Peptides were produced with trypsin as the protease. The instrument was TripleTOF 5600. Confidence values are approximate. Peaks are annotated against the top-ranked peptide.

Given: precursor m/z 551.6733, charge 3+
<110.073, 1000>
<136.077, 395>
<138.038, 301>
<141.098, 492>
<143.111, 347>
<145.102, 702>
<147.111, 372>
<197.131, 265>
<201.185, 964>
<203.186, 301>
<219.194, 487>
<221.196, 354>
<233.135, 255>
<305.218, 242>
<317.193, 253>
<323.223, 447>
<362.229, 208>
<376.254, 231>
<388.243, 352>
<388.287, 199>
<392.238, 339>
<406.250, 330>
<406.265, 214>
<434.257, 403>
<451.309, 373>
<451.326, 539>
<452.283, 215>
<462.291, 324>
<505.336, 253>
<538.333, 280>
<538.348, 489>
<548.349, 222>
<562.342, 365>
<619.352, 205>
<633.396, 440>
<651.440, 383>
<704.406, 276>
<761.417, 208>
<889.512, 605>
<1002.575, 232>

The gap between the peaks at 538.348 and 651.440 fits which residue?
The gap is 113.092, which matches leucine or isoleucine (L/I), residue mass 113.084.

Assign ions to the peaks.
451.326,y1
538.348,y2
651.440,y3
406.265,b1
633.396,b3
889.512,b6
1002.575,b7
305.218,whole tag

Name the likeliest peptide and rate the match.
(+304.21)-TLNAGQIISK(+304.21)
How sure: 99%

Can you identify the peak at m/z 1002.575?
Peak at m/z 1002.575, assigned b7: the first 7 residues (TLNAGQI), charge 1+.

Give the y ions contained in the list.
y1, y2 and y3.

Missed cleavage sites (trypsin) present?
None were missed.